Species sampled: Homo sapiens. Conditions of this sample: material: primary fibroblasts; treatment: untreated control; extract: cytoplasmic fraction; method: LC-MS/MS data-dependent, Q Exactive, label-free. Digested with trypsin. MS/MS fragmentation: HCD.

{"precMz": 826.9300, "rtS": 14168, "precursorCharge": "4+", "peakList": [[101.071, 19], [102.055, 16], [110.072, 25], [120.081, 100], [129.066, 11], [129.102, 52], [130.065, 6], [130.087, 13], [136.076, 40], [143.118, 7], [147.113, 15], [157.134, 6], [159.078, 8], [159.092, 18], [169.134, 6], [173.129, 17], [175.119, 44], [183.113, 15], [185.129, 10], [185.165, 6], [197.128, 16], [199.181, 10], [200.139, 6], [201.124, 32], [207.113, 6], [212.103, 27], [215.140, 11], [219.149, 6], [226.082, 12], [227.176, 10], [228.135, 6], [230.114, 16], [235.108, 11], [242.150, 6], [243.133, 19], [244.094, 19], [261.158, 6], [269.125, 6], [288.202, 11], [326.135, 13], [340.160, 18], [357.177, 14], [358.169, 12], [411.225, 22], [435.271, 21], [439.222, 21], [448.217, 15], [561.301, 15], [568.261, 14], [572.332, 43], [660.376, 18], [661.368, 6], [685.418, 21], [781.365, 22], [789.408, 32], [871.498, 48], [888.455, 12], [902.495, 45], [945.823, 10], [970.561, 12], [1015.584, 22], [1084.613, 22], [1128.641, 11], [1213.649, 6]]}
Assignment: AGTQIENIEEDFRDGLKLM[Oxidation]LLLEVISGER
ID confidence: 90%
Other contenders: none close
Mods: oxidation on M19
Elemental formula: C143H238N38O49S
Mass error: -3.4 ppm
Share of listed intensity explained: 38%
Organism: Homo sapiens
Measured neutral mass: 3303.691 Da
Annotated peaks: F immonium = 120.081 | y8 = 902.495 | y1 = 175.119 | y7 = 789.408 | b3-H2O = 212.103 | y9 = 1015.584 | a2 = 101.071 | y6 = 660.376 | b4-H2O = 340.160 | E immonium = 102.055 | b3 = 230.114 | y5 = 561.301 | y4 = 448.217 | int(IEN) = 357.177 | b4 = 358.169 | y17-H2O++ = 970.561 | b2 = 129.066